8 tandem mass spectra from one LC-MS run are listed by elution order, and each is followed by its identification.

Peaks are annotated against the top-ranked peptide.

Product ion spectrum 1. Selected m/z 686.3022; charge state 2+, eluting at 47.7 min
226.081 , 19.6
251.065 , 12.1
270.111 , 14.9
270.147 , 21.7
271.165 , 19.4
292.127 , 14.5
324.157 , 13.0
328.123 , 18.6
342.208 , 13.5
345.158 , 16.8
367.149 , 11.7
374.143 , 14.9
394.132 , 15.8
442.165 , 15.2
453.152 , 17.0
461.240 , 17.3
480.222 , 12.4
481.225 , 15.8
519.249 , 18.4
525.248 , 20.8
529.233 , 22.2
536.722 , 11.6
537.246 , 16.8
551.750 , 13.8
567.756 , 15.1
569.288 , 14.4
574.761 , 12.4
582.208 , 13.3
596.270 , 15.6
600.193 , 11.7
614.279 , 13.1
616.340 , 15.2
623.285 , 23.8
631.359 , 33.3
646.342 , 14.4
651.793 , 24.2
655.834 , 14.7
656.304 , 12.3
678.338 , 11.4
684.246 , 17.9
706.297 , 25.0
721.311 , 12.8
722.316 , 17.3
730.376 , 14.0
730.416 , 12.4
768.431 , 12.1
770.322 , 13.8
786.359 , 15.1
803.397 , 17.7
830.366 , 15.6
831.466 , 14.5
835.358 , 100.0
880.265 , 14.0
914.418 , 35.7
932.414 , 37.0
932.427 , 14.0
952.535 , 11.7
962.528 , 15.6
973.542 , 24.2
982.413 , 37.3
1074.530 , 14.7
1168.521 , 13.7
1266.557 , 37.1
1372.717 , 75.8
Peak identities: y4 519.249, y6 +SD 721.311, y7 +N 835.358, y8 +F 982.413, b5 537.246, b3-NH3 226.081
Candidate: GNAFFNSDTNER
Estimated confidence: probable
Precursor error: +3.5 ppm; Explained intensity: 16%; Bonds covered: 4 of 11; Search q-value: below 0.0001; Residues whose order the peaks leave open: G1-F4, S7-D8, T9-R12

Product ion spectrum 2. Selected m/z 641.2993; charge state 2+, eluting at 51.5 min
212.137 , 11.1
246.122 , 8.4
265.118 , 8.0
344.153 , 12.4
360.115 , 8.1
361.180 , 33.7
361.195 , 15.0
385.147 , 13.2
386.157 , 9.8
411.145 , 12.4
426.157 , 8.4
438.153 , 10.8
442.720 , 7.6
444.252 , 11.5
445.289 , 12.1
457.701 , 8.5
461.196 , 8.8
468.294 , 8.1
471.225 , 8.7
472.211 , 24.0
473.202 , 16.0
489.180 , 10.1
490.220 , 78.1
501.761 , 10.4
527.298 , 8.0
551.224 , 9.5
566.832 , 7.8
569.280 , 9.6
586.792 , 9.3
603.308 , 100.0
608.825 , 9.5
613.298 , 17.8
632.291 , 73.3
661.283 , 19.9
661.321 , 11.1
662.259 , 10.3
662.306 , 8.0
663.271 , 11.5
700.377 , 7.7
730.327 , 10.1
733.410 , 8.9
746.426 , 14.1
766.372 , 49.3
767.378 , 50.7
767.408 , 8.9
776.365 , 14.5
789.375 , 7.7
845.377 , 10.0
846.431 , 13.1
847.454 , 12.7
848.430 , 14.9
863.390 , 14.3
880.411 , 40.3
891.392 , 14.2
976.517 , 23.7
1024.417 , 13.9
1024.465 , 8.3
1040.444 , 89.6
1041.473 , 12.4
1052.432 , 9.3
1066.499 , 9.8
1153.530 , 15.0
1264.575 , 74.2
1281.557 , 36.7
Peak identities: y3 +GER 361.180, y4 +E 490.220, y5 +I 603.308, y6 +Y 766.372, y7 +N 880.411, y8 +C[Carbamidomethyl] 1040.444, y9 +L 1153.530, y3-NH3 344.153, y4-H2O 472.211, y4-NH3 473.202, y7-NH3 863.390, b3-NH3 385.147, b5-H2O 661.283, b5-NH3 662.259, parent-H2O^2 632.291, internal LC[Carbamidomethyl]NY 551.224
Candidate: QLC[Carbamidomethyl]NYIEGER
Estimated confidence: secure
Precursor error: +1.6 ppm; Explained intensity: 48%; Bonds covered: 7 of 9; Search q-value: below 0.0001; Residues whose order the peaks leave open: G8-R10

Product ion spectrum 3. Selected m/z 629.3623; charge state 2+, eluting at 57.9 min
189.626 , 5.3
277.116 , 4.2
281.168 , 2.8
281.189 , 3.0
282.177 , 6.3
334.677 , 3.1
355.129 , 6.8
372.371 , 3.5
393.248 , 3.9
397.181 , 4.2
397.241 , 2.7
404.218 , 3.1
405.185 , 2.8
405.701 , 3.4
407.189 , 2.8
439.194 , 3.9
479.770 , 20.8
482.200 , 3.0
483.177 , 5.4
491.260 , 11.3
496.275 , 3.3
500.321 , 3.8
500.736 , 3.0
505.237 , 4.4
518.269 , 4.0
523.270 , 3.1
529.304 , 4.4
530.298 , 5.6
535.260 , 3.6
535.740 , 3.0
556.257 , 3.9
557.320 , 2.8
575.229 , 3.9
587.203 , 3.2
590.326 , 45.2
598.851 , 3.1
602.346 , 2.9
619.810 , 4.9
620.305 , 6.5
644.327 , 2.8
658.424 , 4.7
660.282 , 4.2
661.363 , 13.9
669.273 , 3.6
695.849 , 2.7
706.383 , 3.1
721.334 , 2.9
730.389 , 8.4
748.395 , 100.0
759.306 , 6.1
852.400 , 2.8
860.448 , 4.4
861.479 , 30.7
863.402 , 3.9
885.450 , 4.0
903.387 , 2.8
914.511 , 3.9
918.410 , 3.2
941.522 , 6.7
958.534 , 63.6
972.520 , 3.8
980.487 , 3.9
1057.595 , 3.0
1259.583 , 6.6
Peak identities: y4 491.260, y5 +V 590.326, y6 +A 661.363, y7 +S 748.395, y8 +I 861.479, y9 +P 958.534, y9^2 479.770, y10 +V 1057.595, y10^2 529.304, b4 397.241, y6-NH3 644.327, y7-H2O 730.389, b3-H2O 282.177
Candidate: VTVPISAVSTQR
Estimated confidence: secure
Precursor error: +1.0 ppm; Explained intensity: 61%; Bonds covered: 7 of 11; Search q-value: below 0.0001; Residues whose order the peaks leave open: V1-T2, S9-R12

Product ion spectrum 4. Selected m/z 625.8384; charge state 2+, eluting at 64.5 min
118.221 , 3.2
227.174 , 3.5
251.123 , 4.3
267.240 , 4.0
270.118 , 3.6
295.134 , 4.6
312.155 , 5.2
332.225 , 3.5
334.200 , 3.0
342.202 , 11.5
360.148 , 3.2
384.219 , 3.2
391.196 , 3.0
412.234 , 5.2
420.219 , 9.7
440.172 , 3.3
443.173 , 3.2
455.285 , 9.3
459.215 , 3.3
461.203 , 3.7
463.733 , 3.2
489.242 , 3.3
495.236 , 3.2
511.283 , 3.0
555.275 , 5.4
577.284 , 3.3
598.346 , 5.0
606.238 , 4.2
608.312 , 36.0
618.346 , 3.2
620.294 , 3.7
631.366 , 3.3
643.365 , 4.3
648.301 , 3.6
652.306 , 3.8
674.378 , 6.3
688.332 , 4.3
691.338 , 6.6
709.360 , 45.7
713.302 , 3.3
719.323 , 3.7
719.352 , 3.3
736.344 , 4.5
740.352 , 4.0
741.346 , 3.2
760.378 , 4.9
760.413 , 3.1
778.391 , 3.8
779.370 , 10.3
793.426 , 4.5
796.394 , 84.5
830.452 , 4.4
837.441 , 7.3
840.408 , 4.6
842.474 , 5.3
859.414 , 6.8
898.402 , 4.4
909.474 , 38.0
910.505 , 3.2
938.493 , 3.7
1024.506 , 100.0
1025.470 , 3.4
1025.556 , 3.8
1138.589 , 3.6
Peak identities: y5 608.312, y6 +T 709.360, y7 +S 796.394, y8 +L 909.474, y9 +D 1024.506, b2 +LI 227.174, b3 +D 342.202, b4 +L 455.285, b6 +ST 643.365, y3-NH3 420.219, y7-H2O 778.391, y7-NH3 779.370, internal STGN 360.148
Candidate: LIDLSTGNVYR
Estimated confidence: secure
Precursor error: -3.5 ppm; Explained intensity: 63%; Bonds covered: 5 of 10; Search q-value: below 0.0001; Residues whose order the peaks leave open: G7-R11

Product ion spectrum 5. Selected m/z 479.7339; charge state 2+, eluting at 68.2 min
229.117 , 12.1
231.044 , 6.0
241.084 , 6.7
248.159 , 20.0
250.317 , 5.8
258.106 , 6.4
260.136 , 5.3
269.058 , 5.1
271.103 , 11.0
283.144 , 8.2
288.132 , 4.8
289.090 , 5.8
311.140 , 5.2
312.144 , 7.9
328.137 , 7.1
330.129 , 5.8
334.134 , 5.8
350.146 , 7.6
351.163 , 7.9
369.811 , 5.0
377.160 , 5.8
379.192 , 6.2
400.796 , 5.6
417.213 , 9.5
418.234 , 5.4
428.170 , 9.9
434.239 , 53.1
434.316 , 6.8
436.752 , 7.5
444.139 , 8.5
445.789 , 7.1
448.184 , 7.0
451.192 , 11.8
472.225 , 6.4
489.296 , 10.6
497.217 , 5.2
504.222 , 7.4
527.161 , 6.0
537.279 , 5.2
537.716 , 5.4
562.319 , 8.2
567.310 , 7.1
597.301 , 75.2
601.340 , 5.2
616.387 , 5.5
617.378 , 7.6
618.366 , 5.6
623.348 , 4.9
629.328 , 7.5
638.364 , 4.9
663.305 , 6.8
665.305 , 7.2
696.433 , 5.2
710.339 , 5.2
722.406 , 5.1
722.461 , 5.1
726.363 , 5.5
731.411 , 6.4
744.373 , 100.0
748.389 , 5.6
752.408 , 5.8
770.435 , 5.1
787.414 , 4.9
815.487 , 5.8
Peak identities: y2 +TK 248.159, y3 +W 434.239, y4 +Y 597.301, y5 +F 744.373, y3-NH3 417.213, y5-H2O 726.363, internal FY-CO 283.144, internal WT 288.132, internal FY 311.140, internal FYW 497.217
Candidate: DVFYWTK
Estimated confidence: probable
Precursor error: -6.6 ppm; Explained intensity: 44%; Bonds covered: 4 of 6; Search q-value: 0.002; Residues whose order the peaks leave open: D1-V2, T6-K7

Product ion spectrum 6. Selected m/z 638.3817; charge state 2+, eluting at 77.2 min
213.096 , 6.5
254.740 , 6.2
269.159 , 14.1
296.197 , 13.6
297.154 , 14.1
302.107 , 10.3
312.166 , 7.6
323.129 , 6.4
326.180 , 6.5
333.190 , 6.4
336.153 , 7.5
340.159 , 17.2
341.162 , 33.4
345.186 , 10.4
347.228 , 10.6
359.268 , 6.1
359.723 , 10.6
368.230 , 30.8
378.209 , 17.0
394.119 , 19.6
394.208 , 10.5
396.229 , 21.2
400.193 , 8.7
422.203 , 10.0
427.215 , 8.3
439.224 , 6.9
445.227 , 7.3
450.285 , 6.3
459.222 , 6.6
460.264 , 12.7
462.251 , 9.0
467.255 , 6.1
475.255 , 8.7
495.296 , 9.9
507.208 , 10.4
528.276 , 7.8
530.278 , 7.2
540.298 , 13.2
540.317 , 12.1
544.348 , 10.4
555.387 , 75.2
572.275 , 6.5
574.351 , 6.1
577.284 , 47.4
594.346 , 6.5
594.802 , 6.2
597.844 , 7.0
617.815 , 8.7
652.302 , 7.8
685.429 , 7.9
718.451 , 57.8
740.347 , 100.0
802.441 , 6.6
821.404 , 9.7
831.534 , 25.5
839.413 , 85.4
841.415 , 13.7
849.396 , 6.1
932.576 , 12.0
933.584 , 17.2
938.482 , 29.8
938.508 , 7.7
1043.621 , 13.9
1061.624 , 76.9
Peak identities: y3 +VLK 359.268, y5 +PV 555.387, y6 +Y 718.451, y6^2 359.723, y7 +I 831.534, y8 +T 932.576, y9 +E 1061.624, b4 445.227, y9-H2O 1043.621, b4-H2O 427.215, b5-H2O 540.298, internal PVV 296.197, internal TIYP 475.255
Candidate: TIETIYPVVLK
Estimated confidence: secure
Precursor error: +0.2 ppm; Explained intensity: 30%; Bonds covered: 6 of 10; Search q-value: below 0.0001; Residues whose order the peaks leave open: T1-I2, P7-V8, V9-K11

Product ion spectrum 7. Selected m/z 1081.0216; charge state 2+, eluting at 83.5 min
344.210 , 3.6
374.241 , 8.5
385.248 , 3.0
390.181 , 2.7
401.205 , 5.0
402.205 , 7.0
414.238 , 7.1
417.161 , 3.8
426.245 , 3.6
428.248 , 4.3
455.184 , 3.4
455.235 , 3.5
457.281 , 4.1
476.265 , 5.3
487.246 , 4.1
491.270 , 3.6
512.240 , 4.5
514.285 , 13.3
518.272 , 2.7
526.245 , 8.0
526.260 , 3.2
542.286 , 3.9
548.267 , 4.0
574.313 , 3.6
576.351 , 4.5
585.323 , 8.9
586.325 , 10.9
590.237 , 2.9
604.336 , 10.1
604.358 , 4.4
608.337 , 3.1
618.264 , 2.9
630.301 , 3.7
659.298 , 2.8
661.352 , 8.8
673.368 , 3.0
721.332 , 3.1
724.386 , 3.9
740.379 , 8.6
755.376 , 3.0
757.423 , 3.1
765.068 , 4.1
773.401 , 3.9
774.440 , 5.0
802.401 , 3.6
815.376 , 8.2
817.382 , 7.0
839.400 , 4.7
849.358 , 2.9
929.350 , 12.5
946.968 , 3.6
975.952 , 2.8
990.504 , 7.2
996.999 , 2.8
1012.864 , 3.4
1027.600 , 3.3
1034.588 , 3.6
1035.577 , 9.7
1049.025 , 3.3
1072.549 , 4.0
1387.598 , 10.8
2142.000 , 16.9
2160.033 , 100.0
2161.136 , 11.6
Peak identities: y4 476.265, y12 1387.598, b3 +FII 374.241, b5 +TE 604.336, b6 +G 661.352, b7 +I 774.440, b9 +SE 990.504, y3-NH3 344.210, y7-CH4SO 773.401, b4-H2O 457.281, b5-H2O 586.325
Candidate: FIITEGISENYGDM[Oxidation]VDLTK
Estimated confidence: probable
Precursor error: -0.5 ppm; Explained intensity: 18%; Bonds covered: 6 of 18; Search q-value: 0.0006; Residues whose order the peaks leave open: F1-I3, T4-E5, S8-E9, N10-V15, D16-K19
Probable second peptide in the scan: GLTEALDDPNTPVVTIYSEK, charge 2, m/z 1081.54; its peaks: y4 526.245, b6 585.323, y6 740.379, b8 815.376

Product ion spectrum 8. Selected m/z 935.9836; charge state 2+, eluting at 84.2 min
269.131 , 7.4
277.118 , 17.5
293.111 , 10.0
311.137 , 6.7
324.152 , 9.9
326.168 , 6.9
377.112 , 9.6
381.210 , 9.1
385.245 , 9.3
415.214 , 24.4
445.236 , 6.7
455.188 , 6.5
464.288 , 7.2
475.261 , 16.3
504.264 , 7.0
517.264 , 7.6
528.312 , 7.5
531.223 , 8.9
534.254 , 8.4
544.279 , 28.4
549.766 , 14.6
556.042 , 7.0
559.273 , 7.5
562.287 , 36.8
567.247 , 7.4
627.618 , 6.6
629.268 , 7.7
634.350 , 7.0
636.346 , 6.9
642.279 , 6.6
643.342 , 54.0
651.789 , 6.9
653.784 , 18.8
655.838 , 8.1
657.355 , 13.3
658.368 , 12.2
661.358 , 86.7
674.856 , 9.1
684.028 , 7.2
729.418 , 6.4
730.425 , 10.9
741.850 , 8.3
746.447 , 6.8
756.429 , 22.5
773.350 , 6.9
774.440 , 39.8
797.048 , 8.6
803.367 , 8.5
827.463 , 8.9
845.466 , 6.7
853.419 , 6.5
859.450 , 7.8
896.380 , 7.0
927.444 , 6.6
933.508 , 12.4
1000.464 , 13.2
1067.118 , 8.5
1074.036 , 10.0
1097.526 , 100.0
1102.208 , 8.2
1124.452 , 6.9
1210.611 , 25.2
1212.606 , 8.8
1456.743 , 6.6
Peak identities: y9 1000.464, y10 +P 1097.526, y11 +L 1210.611, y13 +FV 1456.743, b4 415.214, b5 +F 562.287, b6 +V 661.358, b7 +L 774.440, b5-H2O 544.279, b6-H2O 643.342, b7-H2O 756.429, a7 746.447, internal EF 277.118
Candidate: SVVEFVLPPENAEIGDR
Estimated confidence: probable
Precursor error: +2.9 ppm; Explained intensity: 51%; Bonds covered: 5 of 16; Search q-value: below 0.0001; Residues whose order the peaks leave open: S1-E4, P9-R17

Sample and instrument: Sample from Schizosaccharomyces pombe 927. Sample details: material: mitochondria; extract: anti-cMyc immunoprecipitate. Peptides were produced with trypsin as the protease. The mass spectrometer was timsTOF Pro.